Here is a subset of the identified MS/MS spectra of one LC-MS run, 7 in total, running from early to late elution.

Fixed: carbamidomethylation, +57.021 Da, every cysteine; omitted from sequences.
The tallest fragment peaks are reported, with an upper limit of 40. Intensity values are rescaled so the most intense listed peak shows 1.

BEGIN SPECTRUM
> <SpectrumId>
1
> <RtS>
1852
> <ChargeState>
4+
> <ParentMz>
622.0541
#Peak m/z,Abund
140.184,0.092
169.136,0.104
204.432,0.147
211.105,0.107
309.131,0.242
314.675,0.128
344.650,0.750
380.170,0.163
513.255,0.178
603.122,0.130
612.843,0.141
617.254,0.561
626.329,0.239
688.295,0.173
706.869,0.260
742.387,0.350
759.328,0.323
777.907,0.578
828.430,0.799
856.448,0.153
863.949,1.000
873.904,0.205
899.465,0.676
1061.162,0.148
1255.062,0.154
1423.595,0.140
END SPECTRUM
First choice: HFAM(+15.99)NAAATAAAERDTTIINHSR
Confidence: very likely
Identified fragments:
y16++: 863.95
y15++: 828.43
b6++: 344.65
y17++: 899.47
y14++: 777.91
b5: 617.25
y13++: 742.39
b7: 759.33
y12++: 706.87
b5++: 309.13
b17++: 873.90
y4: 513.26
b6: 688.30
b7++: 380.17

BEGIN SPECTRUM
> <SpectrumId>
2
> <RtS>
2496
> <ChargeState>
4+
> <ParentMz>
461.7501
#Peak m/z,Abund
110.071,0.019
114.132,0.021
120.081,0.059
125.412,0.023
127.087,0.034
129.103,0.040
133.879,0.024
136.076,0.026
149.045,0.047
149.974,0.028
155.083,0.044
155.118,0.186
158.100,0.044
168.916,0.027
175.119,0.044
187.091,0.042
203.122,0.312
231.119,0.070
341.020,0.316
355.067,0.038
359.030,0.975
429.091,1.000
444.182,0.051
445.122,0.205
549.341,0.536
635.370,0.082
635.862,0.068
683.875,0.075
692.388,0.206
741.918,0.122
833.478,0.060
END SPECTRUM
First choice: VMMVNGDHRIGIFAKR
Confidence: very likely
Identified fragments:
y9++: 549.34
a2: 203.12
y12++: 692.39
y13++: 741.92
y11++: 635.37
y12-NH3++: 683.88
b2: 231.12
immonium F: 120.08
y1: 175.12
immonium H: 110.07

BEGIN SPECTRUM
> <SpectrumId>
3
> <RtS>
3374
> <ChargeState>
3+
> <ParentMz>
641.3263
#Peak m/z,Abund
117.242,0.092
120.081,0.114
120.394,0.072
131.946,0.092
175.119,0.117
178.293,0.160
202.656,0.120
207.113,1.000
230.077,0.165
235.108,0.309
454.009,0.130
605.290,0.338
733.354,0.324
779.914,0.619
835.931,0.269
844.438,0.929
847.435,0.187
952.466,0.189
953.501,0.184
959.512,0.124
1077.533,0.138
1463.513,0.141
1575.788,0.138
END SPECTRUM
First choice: SFESERVQLLQEETAR
Confidence: very likely
Identified fragments:
a2: 207.11
y14++: 844.44
y13++: 779.91
y5: 605.29
y6: 733.35
b2: 235.11
y14-NH3++: 835.93
b13: 1575.79
y8: 959.51
y1: 175.12
immonium F: 120.08

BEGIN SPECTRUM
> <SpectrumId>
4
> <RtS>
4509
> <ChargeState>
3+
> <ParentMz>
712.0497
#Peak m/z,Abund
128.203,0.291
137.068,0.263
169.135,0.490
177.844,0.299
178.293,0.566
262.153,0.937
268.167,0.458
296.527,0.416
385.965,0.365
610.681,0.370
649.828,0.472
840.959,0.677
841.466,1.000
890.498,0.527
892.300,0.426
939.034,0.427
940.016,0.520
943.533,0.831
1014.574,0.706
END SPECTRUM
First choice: ADAPVALVVHM(+15.99)APASVLVDSR
Confidence: very likely
Identified fragments:
y16++ isotope: 841.47
y2: 262.15
y9: 943.53
y10: 1014.57
y16++: 840.96
y17++: 890.50
y12++: 649.83
internal APV: 268.17
y18++: 939.03

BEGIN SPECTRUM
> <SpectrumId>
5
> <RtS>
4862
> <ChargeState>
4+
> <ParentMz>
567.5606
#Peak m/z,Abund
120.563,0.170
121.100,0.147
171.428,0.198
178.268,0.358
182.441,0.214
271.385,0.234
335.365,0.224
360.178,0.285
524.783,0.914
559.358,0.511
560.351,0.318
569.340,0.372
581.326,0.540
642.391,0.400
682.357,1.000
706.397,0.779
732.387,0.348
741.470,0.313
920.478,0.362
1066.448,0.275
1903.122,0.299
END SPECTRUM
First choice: KVQHQDALQISDVVM(+15.99)ASLLR
Confidence: very likely
Identified fragments:
b12++: 682.36
b9++: 524.78
y6: 706.40
b10++: 581.33
y5: 559.36
y7-CH4SO: 741.47
b6-NH3++: 360.18

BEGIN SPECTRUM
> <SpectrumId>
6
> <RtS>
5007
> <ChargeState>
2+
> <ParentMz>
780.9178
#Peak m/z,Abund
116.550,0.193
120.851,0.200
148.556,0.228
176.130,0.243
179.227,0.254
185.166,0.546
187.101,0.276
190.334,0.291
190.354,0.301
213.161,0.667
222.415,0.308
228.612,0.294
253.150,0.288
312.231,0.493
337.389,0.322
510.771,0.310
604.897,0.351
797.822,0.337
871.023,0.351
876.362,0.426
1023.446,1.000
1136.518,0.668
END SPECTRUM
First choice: LVVLLFNSDSNPDK
Confidence: very likely
Identified fragments:
y9: 1023.45
y10: 1136.52
b2: 213.16
a2: 185.17
b3: 312.23
y8: 876.36

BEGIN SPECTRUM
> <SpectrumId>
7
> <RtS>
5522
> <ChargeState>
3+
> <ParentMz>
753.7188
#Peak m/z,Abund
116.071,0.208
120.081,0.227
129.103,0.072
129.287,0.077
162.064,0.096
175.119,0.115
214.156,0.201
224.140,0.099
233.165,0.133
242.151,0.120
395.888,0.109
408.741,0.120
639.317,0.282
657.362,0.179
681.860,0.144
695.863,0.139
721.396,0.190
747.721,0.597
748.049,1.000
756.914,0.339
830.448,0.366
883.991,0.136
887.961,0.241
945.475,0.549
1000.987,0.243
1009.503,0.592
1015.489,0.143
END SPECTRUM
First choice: QLQDDFAQLLQEREQLER
Confidence: very likely
Identified fragments:
parent-NH3+++: 748.05
parent-H2O+++: 747.72
y16++: 1009.50
y15++: 945.48
y6: 830.45
y12++: 756.91
y16-NH3++: 1000.99
y14++: 887.96
immonium F: 120.08
a2: 214.16
y11++: 721.40
y10++: 657.36
b2: 242.15
y1: 175.12
b2-H2O: 224.14

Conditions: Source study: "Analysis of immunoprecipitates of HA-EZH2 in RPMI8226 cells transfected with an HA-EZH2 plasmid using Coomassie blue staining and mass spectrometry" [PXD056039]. The sample under study is from Homo sapiens. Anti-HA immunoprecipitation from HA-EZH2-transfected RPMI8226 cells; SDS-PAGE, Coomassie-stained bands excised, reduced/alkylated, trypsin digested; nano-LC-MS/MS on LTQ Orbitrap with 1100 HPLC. Sample conditions: strain: RPMI8226; material: myeloma cell line immunoprecipitate; genotype: transfected with HA-EZH2 plasmid; treatment: anti-HA immunoprecipitation (bait HA-EZH2); extract: anti-HA immunoprecipitate, SDS-PAGE gel band, trypsin digest. Digestion enzyme: trypsin. Recorded with HCD fragmentation (instrument: LTQ Orbitrap).